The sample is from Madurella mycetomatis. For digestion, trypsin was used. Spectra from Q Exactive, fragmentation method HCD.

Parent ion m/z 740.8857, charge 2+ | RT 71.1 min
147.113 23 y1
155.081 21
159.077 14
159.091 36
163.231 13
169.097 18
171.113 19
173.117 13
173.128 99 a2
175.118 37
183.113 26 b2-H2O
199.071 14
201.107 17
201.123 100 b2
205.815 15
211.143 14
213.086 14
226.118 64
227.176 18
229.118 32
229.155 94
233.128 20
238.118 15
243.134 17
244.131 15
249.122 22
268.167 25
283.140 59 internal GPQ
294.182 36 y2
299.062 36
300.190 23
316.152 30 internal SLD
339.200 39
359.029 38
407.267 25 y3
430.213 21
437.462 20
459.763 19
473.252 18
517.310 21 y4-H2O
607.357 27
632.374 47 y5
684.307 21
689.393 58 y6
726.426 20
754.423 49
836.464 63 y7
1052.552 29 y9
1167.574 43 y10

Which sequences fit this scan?
1) ISLDSEFGPQLFK (99%)

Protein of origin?
Putative proteasome subunit alpha type-1 (MMYC01_205600, A0A175W096), residues 139 to 151.

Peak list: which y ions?
y1, y2, y3, y5, y6, y7, y9 and y10.

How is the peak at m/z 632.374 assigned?
The ion y5 accounts for m/z 632.374: the last 5 residues (PQLFK), charge 1+.